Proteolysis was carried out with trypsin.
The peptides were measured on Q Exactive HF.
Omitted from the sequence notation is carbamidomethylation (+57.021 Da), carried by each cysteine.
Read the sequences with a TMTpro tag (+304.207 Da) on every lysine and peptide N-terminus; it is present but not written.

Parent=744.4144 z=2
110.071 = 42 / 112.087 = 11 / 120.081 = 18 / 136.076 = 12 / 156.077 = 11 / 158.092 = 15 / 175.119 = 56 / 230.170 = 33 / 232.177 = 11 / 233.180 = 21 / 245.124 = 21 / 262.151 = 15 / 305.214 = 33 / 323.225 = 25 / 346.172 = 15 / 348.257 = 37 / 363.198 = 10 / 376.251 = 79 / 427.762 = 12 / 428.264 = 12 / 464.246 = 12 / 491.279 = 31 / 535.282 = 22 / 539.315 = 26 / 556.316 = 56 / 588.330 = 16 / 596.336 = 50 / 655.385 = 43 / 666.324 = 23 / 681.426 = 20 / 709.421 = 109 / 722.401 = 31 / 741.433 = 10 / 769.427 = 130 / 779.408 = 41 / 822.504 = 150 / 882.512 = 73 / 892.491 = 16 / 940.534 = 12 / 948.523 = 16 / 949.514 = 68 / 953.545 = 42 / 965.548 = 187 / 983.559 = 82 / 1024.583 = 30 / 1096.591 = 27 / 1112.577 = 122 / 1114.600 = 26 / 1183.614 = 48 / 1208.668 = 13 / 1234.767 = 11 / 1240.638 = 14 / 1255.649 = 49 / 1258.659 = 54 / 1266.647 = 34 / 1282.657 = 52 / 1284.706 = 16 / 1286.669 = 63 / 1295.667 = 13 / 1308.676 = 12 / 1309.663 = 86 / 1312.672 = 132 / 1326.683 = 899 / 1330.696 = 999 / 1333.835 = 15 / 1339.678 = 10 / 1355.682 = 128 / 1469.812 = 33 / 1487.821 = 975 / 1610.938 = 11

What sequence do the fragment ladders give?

The precursor at m/z 744.4144, charge 2+, has a neutral mass of 1486.814 Da.

y series, read from the C-terminus, beginning at water plus a proton (19.018):
y1 175.119: +156.101 = R
y2 262.151: +87.032 = S
y3 363.198: +101.047 = T
y4 464.246: +101.048 = T
y5 535.282: +71.036 = A
y6 666.324: +131.042 = M
y7 779.408: +113.084 = L/I
y8 892.491: +113.083 = L/I
y9 949.514: +57.023 = G
y10 1112.577: +163.063 = Y
Interval from the last y ion to the full peptide (MH+): 375.24 = A with the terminal +304.21

In the b series, reading runs from the N-terminus and begins at a proton (1.007):
b1 376.251: +375.244 = A with the terminal +304.21
b2 539.315: +163.064 = Y
b3 596.336: +57.021 = G
b4 709.421: +113.085 = L/I
b5 822.504: +113.083 = L/I
b6 953.545: +131.041 = M
b7 1024.583: +71.038 = A

Result: AYGILMATTSR, 1486.814 Da (calculated). The masses do not tell L from I, so that choice is not read from the ladders.

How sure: 99%
Peak identities:
| m/z | ion |
|---|---|
| 112.087 | imm(R-NH3) |
| 136.076 | imm(Y) |
| 158.092 | y1-NH3 |
| 175.119 | y1 |
| 245.124 | y2-NH3 |
| 262.151 | y2 |
| 305.214 | whole tag |
| 346.172 | y3-NH3 |
| 348.257 | a1 |
| 363.198 | y3 |
| 376.251 | b1 |
| 464.246 | y4 |
| 535.282 | y5 |
| 539.315 | b2 |
| 596.336 | b3 |
| 666.324 | y6 |
| 681.426 | a4 |
| 709.421 | b4 |
| 779.408 | y7 |
| 822.504 | b5 |
| 892.491 | y8 |
| 949.514 | y9 |
| 953.545 | b6 |
| 1024.583 | b7 |
| 1112.577 | y10 |
| 1208.668 | b9-H2O |
| 1487.821 | p |